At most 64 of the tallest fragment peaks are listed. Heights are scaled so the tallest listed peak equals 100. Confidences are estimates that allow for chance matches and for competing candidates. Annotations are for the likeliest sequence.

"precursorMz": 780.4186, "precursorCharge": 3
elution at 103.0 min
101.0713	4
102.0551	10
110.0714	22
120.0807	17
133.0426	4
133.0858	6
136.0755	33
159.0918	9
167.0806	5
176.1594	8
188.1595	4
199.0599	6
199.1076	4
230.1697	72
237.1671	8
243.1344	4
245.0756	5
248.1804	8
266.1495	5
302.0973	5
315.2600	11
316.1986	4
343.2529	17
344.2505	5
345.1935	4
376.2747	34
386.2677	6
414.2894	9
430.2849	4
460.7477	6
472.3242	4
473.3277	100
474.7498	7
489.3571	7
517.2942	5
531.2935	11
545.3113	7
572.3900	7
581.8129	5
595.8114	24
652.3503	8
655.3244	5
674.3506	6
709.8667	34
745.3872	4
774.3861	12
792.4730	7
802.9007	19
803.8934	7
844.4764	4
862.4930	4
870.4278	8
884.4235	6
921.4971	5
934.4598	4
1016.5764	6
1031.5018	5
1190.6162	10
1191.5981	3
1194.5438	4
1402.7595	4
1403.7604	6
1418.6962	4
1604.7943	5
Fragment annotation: y1 at 376.2747; y2 at 473.3277; y2(2+) at 237.1671; y3 at 572.3900; y5 at 792.4730; b1 at 386.2677; b6(2+) at 474.7498; b7(2+) at 531.2935; b8 at 1190.6162; b8(2+) at 595.8114; b9(2+) at 652.3503; b10(2+) at 709.8667; b11(2+) at 774.3861; b12 at 1604.7943; b12(2+) at 802.9007; b13(2+) at 884.4235; LE internal at 243.1344; DE internal at 245.0756; DEG internal at 302.0973; E immonium at 102.0551; F immonium at 120.0807; C(cam) immonium at 133.0426; Y immonium at 136.0755; whole tag at 230.1697
Suggested sequence: [TMT6plex]-RPC[Carbamidomethyl]FSALELDEGYVPK[TMT6plex] (very high)
Molecular formula: C100[13C]8H169N23[15N]2O30S
Theoretical neutral mass: 2338.2397 Da
Mass error: -2.4 ppm
Cleavages seen: 11 of 15
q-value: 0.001
Stretches of unproven order: P2-A6

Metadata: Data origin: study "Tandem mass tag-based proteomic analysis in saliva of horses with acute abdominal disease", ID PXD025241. The biological source of the sample is Equus caballus. Sample conditions: material: saliva; mixed conditions: acute abdominal disease and healthy horses with pooled internal standard. Digestion of the proteins employed trypsin. Spectra from Q Exactive Plus.